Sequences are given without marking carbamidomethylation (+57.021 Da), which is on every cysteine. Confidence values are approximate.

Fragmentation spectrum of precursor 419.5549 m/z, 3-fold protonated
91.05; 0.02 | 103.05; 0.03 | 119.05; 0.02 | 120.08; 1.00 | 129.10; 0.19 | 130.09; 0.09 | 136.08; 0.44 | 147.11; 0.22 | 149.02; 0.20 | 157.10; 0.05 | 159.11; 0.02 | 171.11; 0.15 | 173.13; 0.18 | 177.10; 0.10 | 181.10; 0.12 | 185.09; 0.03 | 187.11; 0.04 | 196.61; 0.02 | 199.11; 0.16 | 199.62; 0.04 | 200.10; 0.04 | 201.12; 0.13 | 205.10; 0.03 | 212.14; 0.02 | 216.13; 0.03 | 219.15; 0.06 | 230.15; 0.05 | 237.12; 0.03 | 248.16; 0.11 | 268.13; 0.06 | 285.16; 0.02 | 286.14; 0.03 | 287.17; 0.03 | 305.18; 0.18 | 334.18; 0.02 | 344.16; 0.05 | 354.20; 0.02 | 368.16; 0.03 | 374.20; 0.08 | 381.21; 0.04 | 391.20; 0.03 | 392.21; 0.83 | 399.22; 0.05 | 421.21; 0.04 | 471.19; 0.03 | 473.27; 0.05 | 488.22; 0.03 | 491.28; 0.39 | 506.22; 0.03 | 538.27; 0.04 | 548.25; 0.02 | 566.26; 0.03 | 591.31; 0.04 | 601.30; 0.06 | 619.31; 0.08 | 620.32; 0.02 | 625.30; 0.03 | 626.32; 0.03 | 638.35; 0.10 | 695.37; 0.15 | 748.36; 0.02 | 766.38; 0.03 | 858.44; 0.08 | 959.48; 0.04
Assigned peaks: {"120.08": "imm(F)", "392.21": "y4", "136.08": "imm(Y)", "491.28": "y5", "147.11": "y1", "129.10": "y1-H2O", "305.18": "y3", "173.13": "a2", "199.11": "internal-PT", "695.37": "y7", "171.11": "internal-PT-CO", "201.12": "b2", "181.10": "internal-PT-H2O", "248.16": "y2", "638.35": "y6", "177.10": "internal-GF-CO", "130.09": "y1-NH3", "619.31": "b6", "858.44": "y8", "374.20": "y4-H2O", "601.30": "b6-H2O", "268.13": "internal-SPT-H2O", "399.22": "b4", "230.15": "y2-H2O", "473.27": "y5-H2O", "157.10": "internal-SP-CO", "591.31": "a6", "959.48": "y9", "381.21": "b4-H2O", "187.11": "internal-VS", "421.21": "y8-NH3++", "287.17": "y3-H2O", "286.14": "internal-SPT", "205.10": "internal-GF", "766.38": "b7", "566.26": "internal-PTYGF", "368.16": "internal-YGF", "185.09": "internal-SP", "391.20": "internal-GFVS", "196.61": "y4++", "159.11": "internal-VS-CO", "748.36": "b7-H2O", "334.18": "internal-FVS"}
Best candidate: ISPTYGFVSGTK
Chance of being right: 99%
PTMs: none
Matched intensity: 87%
Bonds covered: 10 of 11
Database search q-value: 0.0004
Order taken from the database: I1-S2

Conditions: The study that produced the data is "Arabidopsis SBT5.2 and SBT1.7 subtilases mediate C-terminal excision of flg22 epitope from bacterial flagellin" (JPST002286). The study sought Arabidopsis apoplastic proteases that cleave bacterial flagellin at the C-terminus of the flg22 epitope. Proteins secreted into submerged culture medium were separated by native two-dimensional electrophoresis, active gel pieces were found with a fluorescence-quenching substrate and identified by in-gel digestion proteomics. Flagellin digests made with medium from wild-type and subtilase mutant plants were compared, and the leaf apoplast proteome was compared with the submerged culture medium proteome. Experimental condition: organism: Arabidopsis thaliana; strain: Columbia; material: native 2D gel piece of submerged culture medium; genotype: wild type; medium: B5 liquid medium with 1% sucrose; extract: in-gel Lys-C/trypsin digest. For digestion, trypsin was used. Acquired on Q Exactive with HCD.